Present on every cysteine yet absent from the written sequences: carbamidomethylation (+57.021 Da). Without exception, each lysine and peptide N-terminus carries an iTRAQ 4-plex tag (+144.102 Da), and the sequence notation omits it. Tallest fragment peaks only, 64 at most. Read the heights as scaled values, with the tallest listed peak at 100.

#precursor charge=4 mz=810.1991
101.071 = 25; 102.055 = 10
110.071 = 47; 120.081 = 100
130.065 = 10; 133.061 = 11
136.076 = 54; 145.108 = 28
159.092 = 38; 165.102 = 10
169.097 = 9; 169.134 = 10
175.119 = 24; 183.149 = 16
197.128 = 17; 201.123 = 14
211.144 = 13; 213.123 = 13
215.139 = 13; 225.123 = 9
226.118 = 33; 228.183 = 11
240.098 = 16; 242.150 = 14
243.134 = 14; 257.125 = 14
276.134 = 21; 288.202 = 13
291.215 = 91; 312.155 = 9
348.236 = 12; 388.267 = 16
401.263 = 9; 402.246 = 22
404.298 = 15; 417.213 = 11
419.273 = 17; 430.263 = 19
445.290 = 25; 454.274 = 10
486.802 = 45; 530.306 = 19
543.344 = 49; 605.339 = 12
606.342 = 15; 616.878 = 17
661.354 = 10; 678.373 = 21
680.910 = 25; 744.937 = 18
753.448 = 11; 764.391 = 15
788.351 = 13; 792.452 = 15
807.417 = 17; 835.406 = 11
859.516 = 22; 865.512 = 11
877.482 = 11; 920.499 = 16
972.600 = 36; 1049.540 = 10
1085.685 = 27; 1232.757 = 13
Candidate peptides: {"LKAEELLFQQQLAFQLELEMQQK": 0.99}
Calculated mass: 3236.7844 Da; Precursor error: -5.3 ppm; Matched intensity: 57%; Bonds covered: 13 of 22; Measured neutral mass: 3236.767 Da; Residues whose order the peaks leave open: L1-E5, Q11-L12, A13-L16, M20-Q21
Peak annotations:
101.071,imm Q
102.055,imm E
120.081,imm F
145.108,intact tag
215.139,internal EL-CO
225.123,internal EL-H2O
242.150,internal QL
243.134,internal EL
257.125,internal QQ
276.134,internal FQ
291.215,y1
401.263,y2-H2O
402.246,y2-NH3
419.273,y2
430.263,b5++
486.802,b6++
530.306,y3-NH3
543.344,b7++
616.878,b8++
661.354,y4-NH3
678.373,y4
680.910,b9++
744.937,b10++
807.417,y5
859.516,b5
865.512,b12++
920.499,y6
972.600,b6
1049.540,y7
1085.685,b7
1232.757,b8

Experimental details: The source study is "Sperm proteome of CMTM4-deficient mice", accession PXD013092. The sample under study is from Mus musculus. Experimental condition: material: sperm; itraq mix: Cmtm4 knockout and wild type. Digestion protease: trypsin. For these measurements the instrument was Q Exactive.